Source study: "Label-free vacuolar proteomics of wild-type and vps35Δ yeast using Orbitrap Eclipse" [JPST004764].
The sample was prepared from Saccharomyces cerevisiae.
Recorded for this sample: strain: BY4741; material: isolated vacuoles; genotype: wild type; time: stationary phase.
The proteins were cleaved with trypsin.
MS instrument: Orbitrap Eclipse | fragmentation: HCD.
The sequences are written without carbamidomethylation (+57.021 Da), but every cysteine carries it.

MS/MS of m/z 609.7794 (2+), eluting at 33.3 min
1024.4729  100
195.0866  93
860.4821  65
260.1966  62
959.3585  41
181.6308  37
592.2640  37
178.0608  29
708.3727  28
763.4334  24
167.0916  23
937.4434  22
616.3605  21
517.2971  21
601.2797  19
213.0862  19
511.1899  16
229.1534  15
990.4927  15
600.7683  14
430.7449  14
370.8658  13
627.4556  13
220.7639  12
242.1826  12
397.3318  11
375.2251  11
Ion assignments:
a2 167.09
b2 195.09
y2 260.20
y3 375.23
b5 511.19
precursor-18(2+) 600.77
y5 708.37
y7 937.44
b8 959.36
y8 1024.47
Rank 1: GHSNDWFDLK (99%)
Mods: none | Precursor error: -1.9 ppm | Matched intensity: 52% | Bond coverage: 5 of 9 | Organism: Saccharomyces cerevisiae | Termini: one end was not made by the enzyme | Order not fixed by the main ion series: G1-H2, N4-D5, W6-F7, L9-K10